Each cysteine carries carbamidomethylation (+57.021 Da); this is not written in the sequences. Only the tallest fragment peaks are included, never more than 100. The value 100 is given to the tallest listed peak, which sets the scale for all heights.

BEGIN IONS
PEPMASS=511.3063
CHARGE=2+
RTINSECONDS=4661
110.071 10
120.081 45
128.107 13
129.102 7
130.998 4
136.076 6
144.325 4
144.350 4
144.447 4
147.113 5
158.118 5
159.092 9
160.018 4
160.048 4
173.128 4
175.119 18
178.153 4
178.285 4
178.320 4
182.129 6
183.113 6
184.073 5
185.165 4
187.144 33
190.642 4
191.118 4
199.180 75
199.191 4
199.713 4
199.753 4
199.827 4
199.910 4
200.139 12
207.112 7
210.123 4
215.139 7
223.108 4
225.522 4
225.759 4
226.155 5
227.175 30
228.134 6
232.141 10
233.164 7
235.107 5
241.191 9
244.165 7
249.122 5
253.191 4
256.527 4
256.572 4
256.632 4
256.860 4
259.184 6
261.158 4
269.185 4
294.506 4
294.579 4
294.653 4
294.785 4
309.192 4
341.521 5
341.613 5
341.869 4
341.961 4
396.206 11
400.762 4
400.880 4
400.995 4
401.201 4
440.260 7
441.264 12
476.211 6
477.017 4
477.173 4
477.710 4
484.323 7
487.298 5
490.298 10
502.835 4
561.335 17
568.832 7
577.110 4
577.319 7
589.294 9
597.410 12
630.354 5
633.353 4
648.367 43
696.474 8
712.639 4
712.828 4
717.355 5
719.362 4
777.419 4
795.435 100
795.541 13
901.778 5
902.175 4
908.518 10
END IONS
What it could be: {"LLFSATLTR": "99%"}
PTMs: none
Intensity explained: 48%
Protein match: ATP-dependent RNA helicase (A0A0F7STX5)
Residues: 560-568
Stretches of unproven order: T6-T8
Peak labels: 120.08 -> F immonium | 175.12 -> y1 | 187.14 -> int. TL-CO | 199.18 -> a2 | 207.11 -> int. FS-CO | 215.14 -> int. TL | 227.18 -> b2 | 233.16 -> int. LF-CO | 235.11 -> int. FS | 261.16 -> int. LF | 490.30 -> y4 | 561.34 -> y5 | 630.35 -> y6-H2O | 648.37 -> y6 | 777.42 -> y7-H2O | 795.44 -> y7 | 908.52 -> y8

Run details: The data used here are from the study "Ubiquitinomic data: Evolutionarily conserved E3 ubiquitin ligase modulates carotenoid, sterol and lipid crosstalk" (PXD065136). The sample is from Phaffia rhodozyma. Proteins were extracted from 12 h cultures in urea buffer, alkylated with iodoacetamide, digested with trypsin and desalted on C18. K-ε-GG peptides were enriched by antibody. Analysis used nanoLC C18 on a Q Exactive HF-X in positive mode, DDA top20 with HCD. Experimental condition: strain: CBS 6938; material: cells; time: 12 h culture; extract: K-ε-GG ubiquitin remnant peptide enrichment. Peptides were generated by digestion with trypsin. Mass spectrometer Q Exactive HF-X, fragmentation HCD.